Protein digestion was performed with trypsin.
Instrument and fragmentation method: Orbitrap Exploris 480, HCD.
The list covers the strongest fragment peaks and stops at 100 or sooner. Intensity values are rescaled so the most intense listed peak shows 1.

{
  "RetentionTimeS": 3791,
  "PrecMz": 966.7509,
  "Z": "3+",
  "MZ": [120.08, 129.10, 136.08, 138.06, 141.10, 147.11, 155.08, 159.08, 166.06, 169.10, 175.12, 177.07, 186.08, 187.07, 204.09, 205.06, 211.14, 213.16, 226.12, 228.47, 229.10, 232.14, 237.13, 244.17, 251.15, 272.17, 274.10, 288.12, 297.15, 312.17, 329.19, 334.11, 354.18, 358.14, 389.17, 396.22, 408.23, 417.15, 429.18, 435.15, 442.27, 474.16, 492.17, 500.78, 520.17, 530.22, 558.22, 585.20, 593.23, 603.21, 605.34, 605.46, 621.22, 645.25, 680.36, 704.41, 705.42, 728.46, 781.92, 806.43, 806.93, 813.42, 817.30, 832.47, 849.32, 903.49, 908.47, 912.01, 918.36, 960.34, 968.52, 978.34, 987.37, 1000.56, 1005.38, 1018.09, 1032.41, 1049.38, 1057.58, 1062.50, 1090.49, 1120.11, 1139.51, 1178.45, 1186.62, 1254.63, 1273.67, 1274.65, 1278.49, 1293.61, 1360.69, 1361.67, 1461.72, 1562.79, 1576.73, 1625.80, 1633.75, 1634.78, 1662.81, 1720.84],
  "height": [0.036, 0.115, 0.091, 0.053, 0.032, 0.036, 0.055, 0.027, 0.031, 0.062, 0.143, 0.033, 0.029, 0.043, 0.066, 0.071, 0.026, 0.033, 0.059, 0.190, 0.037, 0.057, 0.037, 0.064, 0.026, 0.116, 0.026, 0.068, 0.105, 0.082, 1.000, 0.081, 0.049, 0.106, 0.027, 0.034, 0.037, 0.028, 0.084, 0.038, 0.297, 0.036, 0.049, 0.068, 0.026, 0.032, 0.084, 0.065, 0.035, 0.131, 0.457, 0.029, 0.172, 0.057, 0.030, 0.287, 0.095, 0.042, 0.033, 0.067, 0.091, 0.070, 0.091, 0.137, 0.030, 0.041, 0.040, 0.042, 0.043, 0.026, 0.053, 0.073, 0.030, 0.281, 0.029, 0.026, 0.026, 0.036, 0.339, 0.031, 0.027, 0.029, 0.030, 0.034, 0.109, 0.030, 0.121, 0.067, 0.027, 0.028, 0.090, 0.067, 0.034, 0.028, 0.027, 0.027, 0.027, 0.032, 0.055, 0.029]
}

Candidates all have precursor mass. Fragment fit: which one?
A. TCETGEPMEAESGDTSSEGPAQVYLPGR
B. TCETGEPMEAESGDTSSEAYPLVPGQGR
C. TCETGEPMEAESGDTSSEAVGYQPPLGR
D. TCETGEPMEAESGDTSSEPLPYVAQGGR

A
b and y ion matches: 28 for A, 20 for B, 21 for C and 20 for D.

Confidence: confident
What each peak is: 175.12: y1; 232.14: y2; 329.19: y3; 442.27: y4; 605.34: y5; 704.41: y6; 832.47: y7; 903.49: y8; 1000.56: y9; 500.78: y9++; 1057.58: y10; 1186.62: y11; 1273.67: y12; 1360.69: y13; 1461.72: y14; 1576.73: y15; 1633.75: y16; 1720.84: y17; 1139.51: y22++; 205.06: b2; 334.11: b3; 435.15: b4; 492.17: b5; 621.22: b6; 849.32: b8; 978.34: b9; 1049.38: b10; 1178.45: b11; 312.17: y3-NH3; 408.23: y7-NH3++; 417.15: b4-H2O; 474.16: b5-H2O; 603.21: b6-H2O; 960.34: b9-H2O; 177.07: a2; 141.10: PA-CO internal; 155.08: GP internal; 159.08: TG internal; 169.10: PA internal; 187.07: GE internal; 211.14: LP internal; 226.12: GPA internal; 229.10: PM internal; 274.10: ESG internal; 288.12: ETG internal; 297.15: PAQ internal; 354.18: GPAQ internal; 358.14: EPM internal; 396.22: PAQV internal; 429.18: PMEA internal; 558.22: PMEAE internal; 645.25: PMEAES internal; 136.08: immonium Y